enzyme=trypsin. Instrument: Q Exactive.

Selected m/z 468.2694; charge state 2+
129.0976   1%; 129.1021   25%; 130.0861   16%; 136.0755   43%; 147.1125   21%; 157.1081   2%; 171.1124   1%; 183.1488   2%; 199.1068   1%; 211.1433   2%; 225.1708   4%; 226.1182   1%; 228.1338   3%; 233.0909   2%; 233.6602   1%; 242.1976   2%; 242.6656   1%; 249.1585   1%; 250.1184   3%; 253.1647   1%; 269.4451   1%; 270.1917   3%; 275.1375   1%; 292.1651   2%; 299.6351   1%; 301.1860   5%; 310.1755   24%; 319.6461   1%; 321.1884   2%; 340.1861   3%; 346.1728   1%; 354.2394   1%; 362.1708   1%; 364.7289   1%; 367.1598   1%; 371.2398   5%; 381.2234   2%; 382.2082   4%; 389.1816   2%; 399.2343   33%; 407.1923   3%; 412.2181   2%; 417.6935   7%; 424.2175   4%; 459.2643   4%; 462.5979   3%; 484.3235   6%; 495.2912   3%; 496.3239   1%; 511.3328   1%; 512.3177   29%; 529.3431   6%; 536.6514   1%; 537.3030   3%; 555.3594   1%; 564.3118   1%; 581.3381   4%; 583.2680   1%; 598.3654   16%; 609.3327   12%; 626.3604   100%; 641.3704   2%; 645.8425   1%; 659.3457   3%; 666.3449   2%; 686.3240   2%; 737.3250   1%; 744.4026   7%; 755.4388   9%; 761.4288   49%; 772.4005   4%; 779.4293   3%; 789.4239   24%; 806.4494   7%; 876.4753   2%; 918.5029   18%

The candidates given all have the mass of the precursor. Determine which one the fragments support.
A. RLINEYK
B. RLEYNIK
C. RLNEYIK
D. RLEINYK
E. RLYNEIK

(D)

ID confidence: high
Fragment ions:
147.1125  y1
310.1755  y2
424.2175  y3
537.3030  y4
666.3449  y5
779.4293  y6
270.1917  b2
399.2343  b3
512.3177  b4
626.3604  b5
789.4239  b6
129.1021  y1-H2O
130.0861  y1-NH3
292.1651  y2-H2O
407.1923  y3-NH3
253.1647  b2-NH3
381.2234  b3-H2O
382.2082  b3-NH3
495.2912  b4-NH3
609.3327  b5-NH3
772.4005  b6-NH3
242.1976  a2
371.2398  a3
484.3235  a4
598.3654  a5
761.4288  a6
459.2643  p-H2O++
228.1338  internal IN
136.0755  Imm-Y